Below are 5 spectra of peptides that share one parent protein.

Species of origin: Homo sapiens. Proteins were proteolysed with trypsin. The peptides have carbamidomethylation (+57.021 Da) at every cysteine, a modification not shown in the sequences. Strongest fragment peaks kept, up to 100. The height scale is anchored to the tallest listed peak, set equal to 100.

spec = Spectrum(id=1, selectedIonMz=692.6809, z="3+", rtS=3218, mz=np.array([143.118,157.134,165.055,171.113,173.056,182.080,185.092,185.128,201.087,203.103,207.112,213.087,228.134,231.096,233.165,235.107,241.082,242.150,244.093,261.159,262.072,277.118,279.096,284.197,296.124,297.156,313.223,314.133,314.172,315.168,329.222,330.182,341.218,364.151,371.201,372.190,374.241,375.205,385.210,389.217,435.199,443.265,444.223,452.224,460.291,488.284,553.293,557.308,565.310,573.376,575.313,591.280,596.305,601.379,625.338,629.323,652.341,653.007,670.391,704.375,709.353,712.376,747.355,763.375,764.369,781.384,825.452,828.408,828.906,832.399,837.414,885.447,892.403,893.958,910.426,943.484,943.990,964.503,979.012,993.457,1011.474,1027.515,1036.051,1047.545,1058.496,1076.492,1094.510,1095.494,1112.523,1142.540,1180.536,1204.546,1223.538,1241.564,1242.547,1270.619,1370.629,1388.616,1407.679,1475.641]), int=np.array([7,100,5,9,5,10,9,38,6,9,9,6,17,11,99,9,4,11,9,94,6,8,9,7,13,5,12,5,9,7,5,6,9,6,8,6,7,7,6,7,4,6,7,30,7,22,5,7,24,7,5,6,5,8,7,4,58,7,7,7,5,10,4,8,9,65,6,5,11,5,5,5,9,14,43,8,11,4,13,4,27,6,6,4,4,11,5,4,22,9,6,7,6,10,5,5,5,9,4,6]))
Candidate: LFIGGLSFETTEESLRNY
Probability correct: 0.99
Assigned peaks:
- 143.12: int. IG-CO
- 171.11: int. IG
- 182.08: y1
- 185.09: int. TT-H2O
- 203.10: int. TT
- 207.11: int. SF-CO
- 213.09: int. ET-H2O
- 228.13: int. IGG
- 231.10: int. ET
- 233.17: a2
- 235.11: int. SF
- 261.16: b2
- 277.12: int. FE
- 279.10: y2-NH3
- 296.12: y2
- 315.17: int. GGLS
- 341.22: int. IGGL
- 364.15: int. SFE
- 374.24: b3
- 375.21: int. FIGG
- 435.20: y3-NH3
- 452.22: y3
- 460.29: a5
- 488.28: b5
- 565.31: y4
- 573.38: a6
- 601.38: b6
- 652.34: y5
- 670.39: b7-H2O
- 763.38: y6-H2O
- 781.38: y6
- 892.40: y7-H2O
- 910.43: y7
- 964.50: b9
- 993.46: y8-H2O
- 1011.47: y8
- 1047.55: b10-H2O
- 1094.51: y9-H2O
- 1095.49: y9-NH3
- 1112.52: y9
- 1223.54: y10-H2O
- 1241.56: y10
- 1370.63: y11-H2O
- 1388.62: y11

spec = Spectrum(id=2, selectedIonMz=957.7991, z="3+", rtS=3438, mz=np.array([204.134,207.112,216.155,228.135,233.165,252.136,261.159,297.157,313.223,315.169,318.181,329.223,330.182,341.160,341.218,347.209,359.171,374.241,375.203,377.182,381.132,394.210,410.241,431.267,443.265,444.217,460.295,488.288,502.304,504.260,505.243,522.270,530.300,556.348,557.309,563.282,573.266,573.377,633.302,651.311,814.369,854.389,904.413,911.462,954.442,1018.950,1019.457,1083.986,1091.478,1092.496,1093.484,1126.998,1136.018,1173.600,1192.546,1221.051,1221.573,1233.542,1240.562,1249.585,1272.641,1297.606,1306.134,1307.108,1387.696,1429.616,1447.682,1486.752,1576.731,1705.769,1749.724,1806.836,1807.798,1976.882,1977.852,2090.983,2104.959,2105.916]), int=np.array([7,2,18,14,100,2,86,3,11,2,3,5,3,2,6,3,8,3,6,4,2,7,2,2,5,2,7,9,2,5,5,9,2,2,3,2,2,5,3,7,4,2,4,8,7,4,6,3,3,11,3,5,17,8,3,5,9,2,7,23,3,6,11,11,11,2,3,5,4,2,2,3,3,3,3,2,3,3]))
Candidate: LFIGGLSFETTEESLRNYYEQW[Trp->Kynurenin]GK
Probability correct: 0.90
Assigned peaks:
- 204.13: y2
- 228.14: int. IGG
- 233.17: a2
- 261.16: b2
- 315.17: int. GGLS
- 318.18: int. FIG
- 341.22: int. IGGL
- 374.24: b3
- 375.20: int. FIGG
- 377.18: y3-NH3
- 394.21: y3
- 431.27: b4
- 460.30: a5
- 488.29: b5
- 504.26: y4-H2O
- 505.24: y4-NH3
- 522.27: y4
- 633.30: y5-H2O
- 651.31: y5
- 814.37: y6
- 954.44: y15²⁺
- 1018.95: y16²⁺
- 1019.46: y16²⁺ iso1
- 1083.99: y17-NH3²⁺
- 1091.48: y8
- 1092.50: y17²⁺
- 1127.00: y18-H2O²⁺
- 1136.02: y18²⁺
- 1192.55: y19²⁺
- 1221.05: y20²⁺
- 1240.56: y21-H2O²⁺
- 1249.59: y21²⁺
- 1297.61: y22-NH3²⁺
- 1306.13: y22²⁺
- 1447.68: y11
- 1576.73: y12
- 1705.77: y13
- 1806.84: y14

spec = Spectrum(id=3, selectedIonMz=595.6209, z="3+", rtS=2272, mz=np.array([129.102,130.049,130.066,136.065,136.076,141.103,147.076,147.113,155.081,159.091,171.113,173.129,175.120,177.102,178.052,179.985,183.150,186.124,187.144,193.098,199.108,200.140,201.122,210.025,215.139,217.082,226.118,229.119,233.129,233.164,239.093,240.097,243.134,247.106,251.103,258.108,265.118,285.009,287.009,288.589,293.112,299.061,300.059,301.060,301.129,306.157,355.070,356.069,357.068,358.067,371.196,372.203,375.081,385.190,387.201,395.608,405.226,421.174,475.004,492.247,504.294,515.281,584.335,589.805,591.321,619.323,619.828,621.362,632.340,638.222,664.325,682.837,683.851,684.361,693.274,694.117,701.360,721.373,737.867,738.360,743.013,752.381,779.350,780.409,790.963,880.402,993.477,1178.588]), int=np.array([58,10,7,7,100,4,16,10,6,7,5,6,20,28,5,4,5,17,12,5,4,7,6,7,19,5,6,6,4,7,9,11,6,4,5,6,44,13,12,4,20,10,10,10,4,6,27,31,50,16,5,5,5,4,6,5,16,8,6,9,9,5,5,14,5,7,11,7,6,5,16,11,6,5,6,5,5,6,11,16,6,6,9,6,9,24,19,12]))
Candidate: YEQWGKLTDCVVMR
Probability correct: 0.99
Assigned peaks:
- 136.08: immonium Y
- 159.09: immonium W
- 175.12: y1
- 265.12: a2
- 293.11: b2
- 306.16: y2
- 372.20: int. WGK
- 405.23: y3
- 421.17: b3
- 504.29: y4
- 589.81: y10²⁺
- 664.33: y5
- 682.84: y11²⁺
- 737.87: y12-H2O²⁺
- 738.36: y12-NH3²⁺
- 779.35: y6
- 880.40: y7
- 993.48: y8
- 1178.59: y10

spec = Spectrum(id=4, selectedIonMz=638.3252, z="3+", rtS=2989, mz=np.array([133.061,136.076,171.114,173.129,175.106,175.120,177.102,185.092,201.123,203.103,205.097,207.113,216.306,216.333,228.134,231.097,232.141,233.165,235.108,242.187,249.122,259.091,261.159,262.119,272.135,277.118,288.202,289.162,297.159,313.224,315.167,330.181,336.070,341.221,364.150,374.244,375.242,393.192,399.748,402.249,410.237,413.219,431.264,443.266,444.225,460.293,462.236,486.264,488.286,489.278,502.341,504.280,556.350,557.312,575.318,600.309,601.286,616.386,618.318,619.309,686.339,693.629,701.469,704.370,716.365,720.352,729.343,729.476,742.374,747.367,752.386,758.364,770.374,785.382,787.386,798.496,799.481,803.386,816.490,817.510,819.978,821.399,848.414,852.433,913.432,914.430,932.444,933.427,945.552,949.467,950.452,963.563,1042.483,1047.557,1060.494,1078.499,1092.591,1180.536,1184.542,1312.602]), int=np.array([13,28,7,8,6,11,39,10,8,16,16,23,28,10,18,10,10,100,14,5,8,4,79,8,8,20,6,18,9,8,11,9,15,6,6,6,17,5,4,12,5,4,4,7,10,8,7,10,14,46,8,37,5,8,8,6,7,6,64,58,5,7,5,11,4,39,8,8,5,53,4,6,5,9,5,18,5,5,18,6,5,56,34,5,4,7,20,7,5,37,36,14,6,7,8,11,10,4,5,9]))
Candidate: LFIGGLSFETTEESLRN
Probability correct: 0.99
Assigned peaks:
- 133.06: y1
- 228.13: int. IGG
- 233.17: a2
- 261.16: b2
- 272.14: y2-NH3
- 289.16: y2
- 315.17: int. GGLS
- 341.22: int. IGGL
- 364.15: int. SFE
- 374.24: b3
- 402.25: y3
- 431.26: b4
- 460.29: a5
- 486.26: int. ESLR
- 488.29: b5
- 489.28: y4
- 600.31: y5-H2O
- 601.29: y5-NH3
- 618.32: y5
- 729.34: y6-H2O
- 747.37: y6
- 770.37: y14²⁺
- 848.41: y7
- 932.44: y8-NH3
- 949.47: y8
- 1047.56: b10-H2O
- 1060.49: y9-H2O
- 1078.50: y9
- 1312.60: y11

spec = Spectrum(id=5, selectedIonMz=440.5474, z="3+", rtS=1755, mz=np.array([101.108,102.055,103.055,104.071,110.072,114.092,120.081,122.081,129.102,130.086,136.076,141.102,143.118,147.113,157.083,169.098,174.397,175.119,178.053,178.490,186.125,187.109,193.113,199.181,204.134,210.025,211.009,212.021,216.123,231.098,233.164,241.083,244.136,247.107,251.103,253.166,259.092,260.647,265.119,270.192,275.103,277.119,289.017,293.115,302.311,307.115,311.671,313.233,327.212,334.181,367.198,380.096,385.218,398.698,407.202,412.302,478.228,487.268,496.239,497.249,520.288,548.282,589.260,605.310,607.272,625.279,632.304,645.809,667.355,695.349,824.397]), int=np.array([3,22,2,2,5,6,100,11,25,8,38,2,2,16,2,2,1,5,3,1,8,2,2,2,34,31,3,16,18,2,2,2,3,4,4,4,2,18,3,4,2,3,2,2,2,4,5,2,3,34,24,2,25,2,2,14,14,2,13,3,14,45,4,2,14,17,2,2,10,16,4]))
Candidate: LRDYFEEYGK
Probability correct: 0.99
Assigned peaks:
- 101.11: immonium K
- 102.06: immonium E
- 120.08: immonium F
- 129.10: y1-H2O
- 130.09: y1-NH3
- 136.08: immonium Y
- 147.11: y1
- 186.13: y2-H2O
- 187.11: y2-NH3
- 193.11: b3²⁺
- 204.13: y2
- 231.10: int. EE-CO
- 241.08: int. EE-H2O
- 253.17: b2-NH3
- 259.09: int. EE
- 265.12: int. EY-CO
- 270.19: b2
- 275.10: int. EY-H2O
- 277.12: int. FE
- 293.12: int. EY
- 367.20: y3
- 385.22: b3
- 478.23: y4-H2O
- 496.24: y4
- 520.29: a4
- 548.28: b4
- 607.27: y5-H2O
- 625.28: y5
- 667.36: a5
- 695.35: b5
- 824.40: b6

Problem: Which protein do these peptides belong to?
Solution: Heterogeneous nuclear ribonucleoproteins A2/B1 (HNRNPA2B1, P22626).

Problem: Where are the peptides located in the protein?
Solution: LFIGGLSFETTEESLRN (23-39), LFIGGLSFETTEESLRNY (23-40), LFIGGLSFETTEESLRNYYEQWGK (23-46), YEQWGKLTDCVVMR (41-54), LRDYFEEYGK (128-137).

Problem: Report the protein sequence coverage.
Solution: That is 42 of 353 residues, so 12%.